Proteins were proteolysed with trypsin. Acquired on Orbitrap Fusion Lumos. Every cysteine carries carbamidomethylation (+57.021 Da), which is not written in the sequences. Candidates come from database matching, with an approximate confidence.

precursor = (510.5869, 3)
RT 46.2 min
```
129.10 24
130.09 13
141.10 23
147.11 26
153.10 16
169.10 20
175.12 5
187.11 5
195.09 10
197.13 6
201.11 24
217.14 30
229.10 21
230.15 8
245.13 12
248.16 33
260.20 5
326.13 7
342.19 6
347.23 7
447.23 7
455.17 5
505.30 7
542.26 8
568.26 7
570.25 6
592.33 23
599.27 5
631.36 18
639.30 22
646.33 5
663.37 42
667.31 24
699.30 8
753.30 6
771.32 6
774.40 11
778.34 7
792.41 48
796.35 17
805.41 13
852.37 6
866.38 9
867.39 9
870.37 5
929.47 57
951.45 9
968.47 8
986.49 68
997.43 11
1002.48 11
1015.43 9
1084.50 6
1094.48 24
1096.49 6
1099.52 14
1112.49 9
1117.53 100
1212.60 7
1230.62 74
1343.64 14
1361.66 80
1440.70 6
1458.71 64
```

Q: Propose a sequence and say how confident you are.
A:
  APMIMGHEASGTVTK	99%

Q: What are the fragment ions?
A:
1117.53	y11
1361.66	y13
1230.62	y12
986.49	y10
1458.71	y14
929.47	y9
792.41	y8
663.37	y7
248.16	y2
217.14	internal MI-CO
147.11	y1
201.11	internal PM-CO
129.10	y1-H2O
667.31	internal PMIMGH
141.10	a2
592.33	y6
229.10	internal PM
169.10	b2
1343.64	y13-H2O
1099.52	y11-H2O
130.09	y1-NH3
245.13	internal MI
774.40	y8-H2O
195.09	internal GH
867.39	b8
230.15	y2-H2O
1212.60	y12-H2O
347.23	y3
505.30	y5
326.13	internal MGH
342.19	internal PMI
1440.70	y14-H2O
455.17	internal MGHE

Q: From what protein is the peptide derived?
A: Sorbitol dehydrogenase (g.20186, A0A1B6GPD2, Cuerna arida), residues 72 to 86 (not unique: other genes encoding it, 1).

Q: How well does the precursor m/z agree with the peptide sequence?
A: The m/z calculates to 510.5865, so the error is +0.7 ppm.

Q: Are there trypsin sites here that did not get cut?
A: It has none.